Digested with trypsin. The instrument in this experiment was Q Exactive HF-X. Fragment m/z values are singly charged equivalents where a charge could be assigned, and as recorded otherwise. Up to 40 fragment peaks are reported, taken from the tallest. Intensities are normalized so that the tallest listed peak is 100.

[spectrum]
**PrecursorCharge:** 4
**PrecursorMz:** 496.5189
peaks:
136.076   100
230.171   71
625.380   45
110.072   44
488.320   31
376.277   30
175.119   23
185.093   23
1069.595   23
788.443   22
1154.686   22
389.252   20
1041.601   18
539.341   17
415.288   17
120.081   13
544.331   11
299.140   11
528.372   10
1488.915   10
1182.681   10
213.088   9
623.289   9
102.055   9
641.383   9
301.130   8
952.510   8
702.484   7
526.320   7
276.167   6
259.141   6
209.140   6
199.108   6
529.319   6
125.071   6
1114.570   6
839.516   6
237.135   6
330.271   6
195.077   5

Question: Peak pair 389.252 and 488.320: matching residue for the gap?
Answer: The gap amounts to 99.068; the matching residue is valine (V) at residue mass 99.068.

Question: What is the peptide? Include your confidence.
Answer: DPEGK(+229.16)IYYYHVITR
Est. probability: 99%

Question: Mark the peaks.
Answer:
136.08	imm(Y)
230.17	cleaved tag
625.38	y5
110.07	imm(H)
488.32	y4
175.12	y1
185.09	a2
788.44	y6
389.25	y3
415.29	GK(+229.16) internal
544.33	EGK(+229.16) internal
528.37	GK(+229.16)I internal
213.09	b2
102.06	imm(E)
641.38	PEGK(+229.16) internal
301.13	YH internal
526.32	EGK(+229.16)-H2O internal
276.17	y2
259.14	y2-NH3
209.14	HV-CO internal
1114.57	y8
237.14	HV internal
195.08	b2-H2O

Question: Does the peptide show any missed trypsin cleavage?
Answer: Count: 1. Location: after K5.

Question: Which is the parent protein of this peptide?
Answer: Histone-lysine N-methyltransferase SETD2 (SETD2, Q9BYW2), residues 2400 to 2413.